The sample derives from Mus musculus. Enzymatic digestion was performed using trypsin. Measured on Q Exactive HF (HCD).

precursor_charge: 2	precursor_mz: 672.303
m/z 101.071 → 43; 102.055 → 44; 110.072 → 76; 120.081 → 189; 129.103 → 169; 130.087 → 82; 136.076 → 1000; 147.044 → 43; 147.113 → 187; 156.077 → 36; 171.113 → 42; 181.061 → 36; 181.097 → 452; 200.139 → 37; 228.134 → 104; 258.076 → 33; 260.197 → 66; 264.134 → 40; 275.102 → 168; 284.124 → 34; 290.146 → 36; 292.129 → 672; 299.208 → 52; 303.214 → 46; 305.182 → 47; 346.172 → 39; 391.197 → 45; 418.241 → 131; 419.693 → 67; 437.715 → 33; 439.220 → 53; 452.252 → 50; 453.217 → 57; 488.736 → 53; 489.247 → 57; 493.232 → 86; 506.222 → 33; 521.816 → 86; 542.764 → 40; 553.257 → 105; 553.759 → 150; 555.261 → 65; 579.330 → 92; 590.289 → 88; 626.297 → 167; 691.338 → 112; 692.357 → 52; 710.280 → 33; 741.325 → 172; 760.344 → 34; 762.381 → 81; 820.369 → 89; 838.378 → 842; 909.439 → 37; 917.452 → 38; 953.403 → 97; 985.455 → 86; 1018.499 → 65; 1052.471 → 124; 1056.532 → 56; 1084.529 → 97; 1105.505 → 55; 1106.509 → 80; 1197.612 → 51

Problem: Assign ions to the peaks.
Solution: 101.071 Imm-Q, 120.081 Imm-F, 129.103 y1-H2O, 130.087 y1-NH3, 136.076 Imm-Y, 147.113 y1, 200.139 y2-H2O, 228.134 int. QV, 264.134 a2, 275.102 b2-NH3, 284.124 int. PDA, 292.129 b2, 305.182 y3, 391.197 b3, 419.693 y8++, 452.252 y4, 506.222 b4, 555.261 y5, 626.297 y6, 741.325 y7, 820.369 y8-H2O, 838.378 y8, 953.403 y9, 1052.471 y10

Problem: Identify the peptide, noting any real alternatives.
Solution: YQVDPDACFSAK
Certainty: very strong, 99%

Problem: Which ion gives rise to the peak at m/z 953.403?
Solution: The ion observed at m/z 953.403 is y9. It represents the last 9 residues (DPDACFSAK), charge 1+.

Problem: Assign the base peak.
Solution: At m/z 136.076 the ion is Imm-Y, which denotes the immonium ion of tyrosine.

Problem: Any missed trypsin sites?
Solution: No missed sites.